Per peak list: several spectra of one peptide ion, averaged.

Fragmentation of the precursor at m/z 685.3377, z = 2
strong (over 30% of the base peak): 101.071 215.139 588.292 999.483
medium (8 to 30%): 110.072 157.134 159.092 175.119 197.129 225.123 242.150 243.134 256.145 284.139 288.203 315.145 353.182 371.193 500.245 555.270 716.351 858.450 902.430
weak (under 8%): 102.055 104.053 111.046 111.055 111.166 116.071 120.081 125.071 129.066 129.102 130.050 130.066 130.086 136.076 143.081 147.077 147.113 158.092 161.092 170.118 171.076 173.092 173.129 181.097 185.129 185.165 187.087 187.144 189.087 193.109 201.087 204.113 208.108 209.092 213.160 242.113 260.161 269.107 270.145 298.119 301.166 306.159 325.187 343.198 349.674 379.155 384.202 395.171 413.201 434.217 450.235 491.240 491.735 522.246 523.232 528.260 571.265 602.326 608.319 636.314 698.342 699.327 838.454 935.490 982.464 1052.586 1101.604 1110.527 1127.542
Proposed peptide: EIQPWQPGQMR
Confidence: confident, 99%
Modifications: none; Chemical formula: C60H92N18O17S; Monoisotopic mass: 1368.6609 Da; Order taken from the database: E1-I2
Annotated peaks: immonium Q 101.071 | a1 102.055 | immonium M 104.053 | y1-NH3 158.092 | immonium W 159.092 | y1 175.119 | a2 215.139 | b2-H2O 225.123 | internal IQ 242.150 | b2 243.134 | internal PW-CO 256.145 | internal PW 284.139 | y2 306.159 | internal WQ 315.145 | a3 343.198 | b3-H2O 353.182 | b3 371.193 | y3 434.217 | b4-H2O 450.235 | y4 491.240 | y8-NH3++ 491.735 | y8++ 500.245 | y5-NH3 571.265 | y5 588.292 | b5-H2O 636.314 | y6-NH3 699.327 | y6 716.351 | y7 902.430 | y8-NH3 982.464 | y8 999.483 | y9 1127.542

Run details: Origin (species): Escherichia coli. Tandem mass spectra were obtained by HCD.